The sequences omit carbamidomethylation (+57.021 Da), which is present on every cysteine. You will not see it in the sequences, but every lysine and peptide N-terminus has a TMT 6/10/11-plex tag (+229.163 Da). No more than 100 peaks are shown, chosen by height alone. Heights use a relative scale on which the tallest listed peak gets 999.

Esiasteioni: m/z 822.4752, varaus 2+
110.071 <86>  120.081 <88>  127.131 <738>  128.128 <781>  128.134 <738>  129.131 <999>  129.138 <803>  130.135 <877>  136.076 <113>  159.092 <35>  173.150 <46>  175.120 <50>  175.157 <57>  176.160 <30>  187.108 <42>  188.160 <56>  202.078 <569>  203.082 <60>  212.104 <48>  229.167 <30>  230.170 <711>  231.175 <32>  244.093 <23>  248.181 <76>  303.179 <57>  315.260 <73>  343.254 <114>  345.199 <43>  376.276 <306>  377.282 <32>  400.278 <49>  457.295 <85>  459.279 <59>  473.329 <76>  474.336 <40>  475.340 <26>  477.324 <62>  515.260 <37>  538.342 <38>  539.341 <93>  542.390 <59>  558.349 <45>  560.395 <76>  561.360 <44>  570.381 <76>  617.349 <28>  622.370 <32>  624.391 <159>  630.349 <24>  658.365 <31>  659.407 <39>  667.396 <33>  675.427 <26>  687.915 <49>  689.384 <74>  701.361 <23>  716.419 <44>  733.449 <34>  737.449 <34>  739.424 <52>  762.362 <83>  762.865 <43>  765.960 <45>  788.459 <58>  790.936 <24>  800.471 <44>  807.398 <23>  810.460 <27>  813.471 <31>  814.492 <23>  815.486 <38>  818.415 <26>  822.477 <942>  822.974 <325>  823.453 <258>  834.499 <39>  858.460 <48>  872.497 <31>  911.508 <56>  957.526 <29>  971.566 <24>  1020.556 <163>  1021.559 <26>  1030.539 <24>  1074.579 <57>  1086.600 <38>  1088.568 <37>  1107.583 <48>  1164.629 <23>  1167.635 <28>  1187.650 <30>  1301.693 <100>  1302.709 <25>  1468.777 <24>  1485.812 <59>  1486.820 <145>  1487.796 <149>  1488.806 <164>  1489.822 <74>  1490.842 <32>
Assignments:
376.276 → y1 +K
477.324 → y2 +T
624.391 → y3 +F
739.424 → y4 +D
810.460 → y5 +A
911.508 → y6 +T
1074.579 → y7 +Y
1187.650 → y8 +I
1301.693 → y10 +GG
343.254 → b1 +I
400.278 → b2 +G
457.295 → b3 +G
570.381 → b4 +I
733.449 → b5 +Y
834.499 → b6 +T
1020.556 → b8 +AD
1167.635 → b9 +F
315.260 → a1
542.390 → a4
813.471 → p-18^2
822.477 → p^2
120.081 → immonium F
136.076 → immonium Y
230.170 → intact tag
127.131 → reporter
128.128 → reporter
128.134 → reporter
129.131 → reporter
129.138 → reporter
130.135 → reporter
231.175 → intact tag iso1
377.282 → y1 iso1
822.974 → p^2 iso1
1021.559 → b8 iso1
Proposed peptide: IGGIYTADFTK - secure
PTMs: only the fixed ones; Elemental formula: C71[13C]8H124N14[15N]2O21; Precursor error: +1.4 ppm; Explained intensity: 69%; Backbone bonds with an ion: 10 of 10; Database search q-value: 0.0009; Specificity: one end was not made by the enzyme; Stretches of unproven order: none

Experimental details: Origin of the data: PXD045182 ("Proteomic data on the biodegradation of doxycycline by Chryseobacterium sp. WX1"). Sample organism: Chryseobacterium sp. P567. Sample conditions: strain: WX1; material: cells; time: 24 h; medium: doxycycline degradation medium. The proteins had been digested by trypsin. Spectra were acquired by HCD fragmentation; the instrument was Orbitrap Exploris 480.